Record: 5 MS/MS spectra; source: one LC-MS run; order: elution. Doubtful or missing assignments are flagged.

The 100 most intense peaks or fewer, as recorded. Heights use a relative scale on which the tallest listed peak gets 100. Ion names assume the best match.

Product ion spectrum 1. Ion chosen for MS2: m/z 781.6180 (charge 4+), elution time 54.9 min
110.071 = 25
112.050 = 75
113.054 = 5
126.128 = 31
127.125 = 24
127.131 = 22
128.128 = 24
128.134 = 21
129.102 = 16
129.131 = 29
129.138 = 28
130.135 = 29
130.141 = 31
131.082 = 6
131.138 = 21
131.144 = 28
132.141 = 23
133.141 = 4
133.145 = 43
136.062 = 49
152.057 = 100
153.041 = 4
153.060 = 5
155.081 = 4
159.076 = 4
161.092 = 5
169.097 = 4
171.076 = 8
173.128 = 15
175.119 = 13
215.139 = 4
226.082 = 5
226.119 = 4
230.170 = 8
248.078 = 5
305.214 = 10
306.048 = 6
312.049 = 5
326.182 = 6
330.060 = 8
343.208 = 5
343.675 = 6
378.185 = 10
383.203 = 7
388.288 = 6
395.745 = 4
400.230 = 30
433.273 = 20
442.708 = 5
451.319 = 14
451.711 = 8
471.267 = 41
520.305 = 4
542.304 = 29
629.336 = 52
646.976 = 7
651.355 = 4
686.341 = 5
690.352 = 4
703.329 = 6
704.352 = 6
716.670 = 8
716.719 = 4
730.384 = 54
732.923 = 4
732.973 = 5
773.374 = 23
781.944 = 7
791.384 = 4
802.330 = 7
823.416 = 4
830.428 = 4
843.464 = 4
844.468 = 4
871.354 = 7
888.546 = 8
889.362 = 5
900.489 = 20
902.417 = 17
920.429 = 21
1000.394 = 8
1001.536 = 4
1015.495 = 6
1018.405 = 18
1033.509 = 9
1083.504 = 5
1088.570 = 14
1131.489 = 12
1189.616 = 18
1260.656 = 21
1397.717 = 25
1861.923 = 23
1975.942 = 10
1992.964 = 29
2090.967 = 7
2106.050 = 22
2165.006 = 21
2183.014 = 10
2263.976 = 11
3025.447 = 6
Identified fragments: 110.071 immonium H, 126.128 reporter, 127.125 reporter, 127.131 reporter, 128.128 reporter, 128.134 reporter, 129.131 reporter, 129.138 reporter, 130.135 reporter, 130.141 reporter, 131.082 int(TG-CO), 131.138 reporter, 131.144 reporter, 132.141 reporter, 133.141 reporter, 133.145 reporter, 155.081 int(GP), 159.076 int(TG), 169.097 int(PA), 175.119 y_1+, 215.139 int(LT), 226.119 int(AGP), 305.214 tag ion, 326.182 y_3-NH3+, 343.208 y_3+, 383.203 y_4-NH3+, 400.230 y_4+, 433.273 b_1+, 471.267 y_5+, 520.305 b_2+, 542.304 y_6+, 629.336 y_7+, 690.352 y_15-H2O++, 704.352 b_4-H3PO4+, 730.384 y_8+, 791.384 b_5-H3PO4+, 802.330 b_4+, 843.464 y_9+, 844.468 y_9+ 13C, 871.354 b_5-H2O+, 889.362 b_5+, 900.489 y_10+, 920.429 b_6-H3PO4+, 1000.394 b_6-H2O+, 1001.536 y_11+, 1018.405 b_6+, 1033.509 b_7-H3PO4+, 1088.570 y_12+, 1131.489 b_7+, 1189.616 y_13+, 1260.656 y_14+, 1397.717 y_15+, 1861.923 y_19+, 1975.942 y_20-NH3+, 1992.964 y_20+, 2106.050 y_21+, 2183.014 b_18-H3PO4+, 2263.976 b_18-NH3+
Proposed sequence: (tmtpro)-QSS(ph)DSELMAQQHHATSTGLTSAAGPAR (95%)
Matched intensity: 65% | Cleavages seen: 21 of 26 | Stretches of unproven order: S3-D4, A9-H12, P25-A26

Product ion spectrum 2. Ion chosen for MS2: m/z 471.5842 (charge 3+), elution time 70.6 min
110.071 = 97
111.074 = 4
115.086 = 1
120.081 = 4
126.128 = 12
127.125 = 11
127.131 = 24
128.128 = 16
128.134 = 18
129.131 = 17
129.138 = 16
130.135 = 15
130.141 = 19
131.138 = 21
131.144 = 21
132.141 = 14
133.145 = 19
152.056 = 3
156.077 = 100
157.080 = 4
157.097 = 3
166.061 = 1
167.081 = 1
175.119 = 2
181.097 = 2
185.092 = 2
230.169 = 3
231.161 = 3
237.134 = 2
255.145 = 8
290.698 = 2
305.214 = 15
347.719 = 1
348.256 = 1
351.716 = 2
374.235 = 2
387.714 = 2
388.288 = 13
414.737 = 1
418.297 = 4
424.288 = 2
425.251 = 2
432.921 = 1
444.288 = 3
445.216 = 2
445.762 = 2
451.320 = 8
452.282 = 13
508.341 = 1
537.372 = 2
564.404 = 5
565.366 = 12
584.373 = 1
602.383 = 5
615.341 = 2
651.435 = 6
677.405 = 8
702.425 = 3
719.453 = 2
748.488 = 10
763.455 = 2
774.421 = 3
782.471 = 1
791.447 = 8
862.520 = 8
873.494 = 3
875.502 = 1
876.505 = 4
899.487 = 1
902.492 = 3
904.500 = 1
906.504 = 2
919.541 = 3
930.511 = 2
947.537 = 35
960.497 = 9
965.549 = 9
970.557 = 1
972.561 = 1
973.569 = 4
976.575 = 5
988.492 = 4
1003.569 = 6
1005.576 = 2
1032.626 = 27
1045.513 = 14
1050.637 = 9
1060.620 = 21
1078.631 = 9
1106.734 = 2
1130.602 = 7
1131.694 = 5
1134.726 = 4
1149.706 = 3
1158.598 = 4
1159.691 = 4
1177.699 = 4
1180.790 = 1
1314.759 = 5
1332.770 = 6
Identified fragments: 110.071 immonium H, 111.074 immonium H 13C, 120.081 immonium F, 126.128 reporter, 127.125 reporter, 127.131 reporter, 128.128 reporter, 128.134 reporter, 129.131 reporter, 129.138 reporter, 130.135 reporter, 130.141 reporter, 131.138 reporter, 131.144 reporter, 132.141 reporter, 133.145 reporter, 156.077 y_1+, 157.080 y_1+ 13C, 157.097 int(VG), 231.161 b_1++, 237.134 y_2-H2O+, 255.145 y_2+, 305.214 tag ion, 425.251 y_4+, 445.216 b_4++, 445.762 b_5-H3PO4++, 677.405 b_3-H3PO4+, 791.447 b_4-H3PO4+, 947.537 b_6-H3PO4+, 960.497 a_5+, 988.492 b_5+, 1045.513 b_6+, 1060.620 b_7-H3PO4+, 1130.602 a_7+, 1158.598 b_7+, 1159.691 b_8-H3PO4+
Proposed sequence: (tmtpro)-RFS(ph)NVGLVH (99%)
Matched intensity: 69% | Cleavages seen: 6 of 8 | Stretches of unproven order: F2-N4

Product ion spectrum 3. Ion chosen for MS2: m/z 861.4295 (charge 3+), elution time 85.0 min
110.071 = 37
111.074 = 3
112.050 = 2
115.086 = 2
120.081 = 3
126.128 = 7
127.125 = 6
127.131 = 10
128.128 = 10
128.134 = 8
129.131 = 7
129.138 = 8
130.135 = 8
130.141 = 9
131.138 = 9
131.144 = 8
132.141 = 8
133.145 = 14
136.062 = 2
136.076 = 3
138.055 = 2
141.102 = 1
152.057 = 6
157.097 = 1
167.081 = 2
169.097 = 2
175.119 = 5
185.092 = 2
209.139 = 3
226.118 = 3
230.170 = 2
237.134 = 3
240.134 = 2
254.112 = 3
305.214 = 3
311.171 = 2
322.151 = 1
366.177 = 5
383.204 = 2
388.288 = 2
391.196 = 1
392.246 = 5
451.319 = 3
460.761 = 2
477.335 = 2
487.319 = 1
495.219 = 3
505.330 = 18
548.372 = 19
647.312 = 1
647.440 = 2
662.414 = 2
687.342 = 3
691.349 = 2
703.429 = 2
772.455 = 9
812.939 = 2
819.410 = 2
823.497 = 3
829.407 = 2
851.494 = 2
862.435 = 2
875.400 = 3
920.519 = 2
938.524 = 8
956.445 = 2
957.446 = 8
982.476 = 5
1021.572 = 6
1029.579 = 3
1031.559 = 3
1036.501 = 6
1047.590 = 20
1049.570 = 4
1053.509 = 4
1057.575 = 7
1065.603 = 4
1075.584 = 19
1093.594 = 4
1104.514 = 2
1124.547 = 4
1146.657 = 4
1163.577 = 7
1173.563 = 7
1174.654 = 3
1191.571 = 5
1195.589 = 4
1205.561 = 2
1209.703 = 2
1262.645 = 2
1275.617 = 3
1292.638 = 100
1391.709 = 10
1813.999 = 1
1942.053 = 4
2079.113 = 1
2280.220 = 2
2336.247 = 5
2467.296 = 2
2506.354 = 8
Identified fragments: 110.071 immonium H, 111.074 immonium H 13C, 120.081 immonium F, 126.128 reporter, 127.125 reporter, 127.131 reporter, 128.128 reporter, 128.134 reporter, 129.131 reporter, 129.138 reporter, 130.135 reporter, 130.141 reporter, 131.138 reporter, 131.144 reporter, 132.141 reporter, 133.145 reporter, 136.076 immonium Y, 141.102 int(PA-CO), 157.097 int(PS-CO), 167.081 int(PS-H2O), 169.097 int(PA), 175.119 y_1+, 185.092 int(PS), 209.139 int(HV-CO), 226.118 int(PQ), 237.134 int(HV), 240.134 int(PAA), 305.214 tag ion, 311.171 int(PAAA), 322.151 int(PSH), 383.204 y_3-NH3+, 392.246 b_1+, 477.335 a_2+, 487.319 b_2-H2O+, 505.330 b_2+, 691.349 y_6+, 703.429 b_4+, 772.455 b_5-H3PO4+, 819.410 y_7+, 982.476 y_8+, 1036.501 b_7-H2O+, 1053.509 y_9+, 1093.594 b_8-H3PO4+, 1124.547 y_10+, 1163.577 a_8+, 1173.563 b_8-H2O+, 1191.571 b_8+, 1195.589 y_11+, 1275.617 y_12-NH3+, 1292.638 y_12+, 1391.709 y_13+
Proposed sequence: (tmtpro)-SIPTS(ph)PSHVPAAAYQGFSPQR (95%)
Matched intensity: 66% | Cleavages seen: 12 of 20 | Stretches of unproven order: P3-T4, S5-H8, G16-Q20

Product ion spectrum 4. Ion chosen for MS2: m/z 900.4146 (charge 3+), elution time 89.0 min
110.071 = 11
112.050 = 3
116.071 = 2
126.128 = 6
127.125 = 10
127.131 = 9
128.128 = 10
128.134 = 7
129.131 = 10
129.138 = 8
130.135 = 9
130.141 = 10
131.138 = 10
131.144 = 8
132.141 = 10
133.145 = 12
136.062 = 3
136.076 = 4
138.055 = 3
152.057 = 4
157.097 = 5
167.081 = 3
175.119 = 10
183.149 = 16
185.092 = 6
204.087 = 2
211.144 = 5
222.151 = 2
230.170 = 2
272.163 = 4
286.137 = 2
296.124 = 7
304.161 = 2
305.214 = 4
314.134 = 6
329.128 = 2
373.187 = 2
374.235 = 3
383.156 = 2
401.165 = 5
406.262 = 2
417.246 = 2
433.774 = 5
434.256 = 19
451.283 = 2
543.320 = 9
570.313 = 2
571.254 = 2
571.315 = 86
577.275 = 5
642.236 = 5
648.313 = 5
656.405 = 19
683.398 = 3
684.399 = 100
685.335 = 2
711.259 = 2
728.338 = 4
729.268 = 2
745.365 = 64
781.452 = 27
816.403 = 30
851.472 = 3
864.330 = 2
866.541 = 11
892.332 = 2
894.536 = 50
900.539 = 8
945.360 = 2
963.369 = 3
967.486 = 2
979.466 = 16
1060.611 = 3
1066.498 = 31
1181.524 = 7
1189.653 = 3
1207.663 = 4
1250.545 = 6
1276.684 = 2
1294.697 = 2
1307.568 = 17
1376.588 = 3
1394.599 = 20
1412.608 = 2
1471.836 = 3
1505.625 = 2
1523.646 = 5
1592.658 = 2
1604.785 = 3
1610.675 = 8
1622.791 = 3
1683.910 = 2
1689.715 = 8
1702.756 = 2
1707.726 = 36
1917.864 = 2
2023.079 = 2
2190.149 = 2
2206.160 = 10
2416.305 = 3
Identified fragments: 110.071 immonium H, 126.128 reporter, 127.125 reporter, 127.131 reporter, 128.128 reporter, 128.134 reporter, 129.131 reporter, 129.138 reporter, 130.135 reporter, 130.141 reporter, 131.138 reporter, 131.144 reporter, 132.141 reporter, 133.145 reporter, 136.076 immonium Y, 157.097 int(PS-CO), 167.081 int(PS-H2O), 175.119 y_1+, 183.149 int(LP-CO), 185.092 int(PS), 211.144 int(LP), 296.124 int(PSE-H2O), 304.161 y_2+, 305.214 tag ion, 314.134 int(PSE), 329.128 int(PAC(cam)), 373.187 y_6++, 401.165 int(PSES), 406.262 a_1+, 417.246 y_3+, 434.256 b_1+, 543.320 a_2+, 571.254 int(PAC(cam)LE), 571.315 b_2+, 577.275 y_4+, 648.313 y_5+, 656.405 a_3+, 684.399 b_3+, 728.338 y_6-NH3+, 745.365 y_6+, 781.452 b_4+, 816.403 y_7+, 866.541 a_5+, 894.536 b_5+, 979.466 y_8+, 1060.611 b_7-H2O+, 1066.498 y_9+, 1181.524 y_10+, 1189.653 b_8-H2O+, 1207.663 b_8+, 1250.545 y_11-H3PO4+, 1276.684 b_9-H2O+, 1294.697 b_9+, 1307.568 y_12-H3PO4+, 1394.599 y_13-H3PO4+, 1523.646 y_14-H3PO4+, 1610.675 y_15-H3PO4+, 1622.791 b_13-H3PO4+, 1702.756 b_13-H2O+, 1707.726 y_16-H3PO4+, 1917.864 y_18-H3PO4+
Proposed sequence: (tmtpro)-EHLPLPSESGS(ph)N(deam)SYAPAC(cam)LER (90%)
Matched intensity: 88% | Cleavages seen: 17 of 20 | Stretches of unproven order: P6-E8, G10-S11

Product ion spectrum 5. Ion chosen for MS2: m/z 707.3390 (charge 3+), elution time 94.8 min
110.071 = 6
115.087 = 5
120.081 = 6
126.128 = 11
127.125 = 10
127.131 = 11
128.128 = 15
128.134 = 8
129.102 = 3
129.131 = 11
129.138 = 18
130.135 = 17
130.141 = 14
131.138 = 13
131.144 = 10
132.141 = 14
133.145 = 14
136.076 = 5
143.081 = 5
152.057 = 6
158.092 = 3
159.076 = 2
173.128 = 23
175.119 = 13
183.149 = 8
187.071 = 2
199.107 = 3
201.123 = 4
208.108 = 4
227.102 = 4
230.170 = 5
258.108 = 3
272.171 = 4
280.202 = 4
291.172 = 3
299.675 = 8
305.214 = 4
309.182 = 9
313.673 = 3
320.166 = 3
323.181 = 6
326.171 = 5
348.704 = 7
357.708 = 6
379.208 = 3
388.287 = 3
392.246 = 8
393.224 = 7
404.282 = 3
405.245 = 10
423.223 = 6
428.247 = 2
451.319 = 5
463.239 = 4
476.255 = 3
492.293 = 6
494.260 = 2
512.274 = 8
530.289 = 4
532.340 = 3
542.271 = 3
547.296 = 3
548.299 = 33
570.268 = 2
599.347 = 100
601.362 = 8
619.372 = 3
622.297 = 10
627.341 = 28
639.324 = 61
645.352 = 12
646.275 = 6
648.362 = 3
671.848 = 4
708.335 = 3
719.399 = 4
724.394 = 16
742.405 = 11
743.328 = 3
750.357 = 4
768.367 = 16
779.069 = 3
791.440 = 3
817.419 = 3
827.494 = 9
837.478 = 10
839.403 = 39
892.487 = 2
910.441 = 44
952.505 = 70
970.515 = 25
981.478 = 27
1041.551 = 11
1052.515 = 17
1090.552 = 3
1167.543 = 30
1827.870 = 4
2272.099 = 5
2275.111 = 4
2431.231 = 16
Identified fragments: 115.087 int(AA-CO), 120.081 immonium F, 126.128 reporter, 127.125 reporter, 127.131 reporter, 128.128 reporter, 128.134 reporter, 129.131 reporter, 129.138 reporter, 130.135 reporter, 130.141 reporter, 131.138 reporter, 131.144 reporter, 132.141 reporter, 133.145 reporter, 136.076 immonium Y, 143.081 int(AA), 158.092 y_1-NH3+, 159.076 int(DA-CO), 175.119 y_1+, 187.071 int(DA), 199.107 int(EP-CO), 227.102 int(EP), 258.108 int(DAA), 305.214 tag ion, 320.166 y_5++, 326.171 int(PID), 379.208 y_3+, 392.246 b_1+, 423.223 int(PPID), 494.260 int(PPIDA), 542.271 y_4+, 548.299 b_3-H3PO4+, 622.297 y_5-NH3+, 639.324 y_5+, 645.352 b_4-H3PO4+, 646.275 b_3+, 742.405 b_5-H3PO4+, 743.328 b_4+, 750.357 y_6-H2O+, 768.367 y_6+, 839.403 y_7+, 910.441 y_8+, 970.515 b_7-H3PO4+, 981.478 y_9+, 1041.551 b_8-H3PO4+, 1052.515 y_10+, 1167.543 y_11+
Proposed sequence: (tmtpro)-SSS(ph)PPIDAAAAEPYGFR (65%); or (tmtpro)-SS(ph)SPPIDAAAAEPYGFR (35%)

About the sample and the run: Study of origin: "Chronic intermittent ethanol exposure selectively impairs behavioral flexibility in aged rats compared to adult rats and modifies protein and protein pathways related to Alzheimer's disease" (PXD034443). The biological material was derived from Rattus norvegicus. The sample: material: hippocampus; time: young adult (8 weeks old at start); extract: phosphopeptide enrichment; tmt mix: ethanol gavage and water gavage rats; fraction: 10. Digest: trypsin. Tandem mass spectra were obtained on Q Exactive HF.